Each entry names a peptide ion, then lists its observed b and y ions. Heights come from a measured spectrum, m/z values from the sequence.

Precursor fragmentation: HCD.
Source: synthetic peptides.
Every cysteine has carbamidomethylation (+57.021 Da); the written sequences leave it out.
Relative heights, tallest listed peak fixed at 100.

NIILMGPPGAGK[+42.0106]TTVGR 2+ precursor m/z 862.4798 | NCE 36
175.12 6 y1
228.13 87 b2
232.14 8 y2
331.21 2 y3
341.22 70 b3
432.26 4 y4
454.30 8 b4
493.27 17 y10^2+
533.30 5 y5
541.80 38 y11^2+
570.31 3 y12^2+
703.41 2 y6
760.43 13 y7
831.47 5 y8
888.49 11 y9
985.54 36 y10
1082.60 74 y11
1139.62 100 y12
1270.66 50 y13
1383.74 28 y14
1496.83 7 y15

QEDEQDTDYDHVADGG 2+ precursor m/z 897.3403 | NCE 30
133.06 29 y2
248.09 23 y3
258.11 86 b2
319.12 14 y4
373.14 51 b3
418.19 19 y5
502.18 44 b4
555.25 61 y6
630.24 26 b5
670.28 36 y7
833.34 59 y8
846.31 43 b7
948.37 50 y9
1049.42 73 y10
1164.44 100 y11
1292.50 33 y12
1421.55 21 y13
1536.57 30 y14

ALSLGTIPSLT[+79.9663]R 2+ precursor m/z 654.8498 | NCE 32
175.12 17 y1
185.13 43 b2
272.16 45 b3
385.24 5 b4
543.31 7 b6
653.30 100 y5
766.39 9 y6
867.43 16 y7
924.46 66 y8
1037.54 15 y9
1124.57 21 y10

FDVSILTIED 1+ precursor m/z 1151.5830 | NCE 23
562.29 100 b5
590.30 81 y5
675.37 100 b6
776.42 88 b7
889.50 97 b8
1018.55 81 b9

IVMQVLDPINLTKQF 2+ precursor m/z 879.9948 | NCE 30
166.09 6 y1
213.16 100 b2
294.14 24 y2
344.20 19 b3
422.24 39 y3
472.26 61 b4
480.78 2 y8^2+
523.29 27 y4
571.33 43 b5
636.37 13 y5
684.41 10 b6
708.40 2 y12^2+
750.41 31 y6
799.44 14 b7
863.50 2 y7
896.49 4 b8
960.55 70 y8
1009.58 3 b9
1075.58 28 y9
1188.66 34 y10
1236.70 4 b11
1287.73 19 y11
1337.75 2 b12
1415.79 6 y12
1546.83 6 y13

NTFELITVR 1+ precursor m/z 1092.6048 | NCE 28
175.12 82 y1
216.10 6 b2
274.19 13 y2
363.17 10 b3
375.24 19 y3
488.32 12 y4
492.21 69 b4
601.40 100 y5
605.29 92 b5
718.38 38 b6
819.42 23 b7
877.51 6 y7
918.49 7 b8
978.56 8 y8

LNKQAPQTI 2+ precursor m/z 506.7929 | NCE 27
132.10 19 y1
228.13 24 b2
233.15 100 y2
356.23 8 b3
390.72 17 b7^2+
441.25 42 b8^2+
450.25 14 y8^2+
458.26 64 y4
484.29 21 b4
529.30 10 y5
555.32 59 b5
780.44 67 b7
785.45 31 y7
881.48 20 b8
899.49 29 y8

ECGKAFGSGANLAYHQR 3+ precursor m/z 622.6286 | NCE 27
175.12 9 y1
220.62 7 y3^2+
290.08 14 b2
302.15 9 y4^2+
303.18 18 y2
337.67 16 y5^2+
394.21 11 y6^2+
440.24 27 y3
451.24 18 y7^2+
483.21 7 b10^2+
486.75 7 y8^2+
515.26 5 y9^2+
540.23 25 b11^2+
546.23 7 b5
558.78 2 y10^2+
587.29 18 y11^2+
596.77 11 b12^2+
603.30 77 y4
632.29 7 b13^2+
660.83 14 y12^2+
674.34 100 y5
693.30 5 b6
696.34 36 y13^2+
760.39 7 y14^2+
782.35 5 b15^2+
787.42 20 y6
788.90 32 y15^2+
837.36 7 b8
846.38 2 b16^2+
868.92 14 y16^2+
894.38 5 b9
901.46 14 y7
965.41 11 b10
1079.46 16 b11
1173.58 2 y11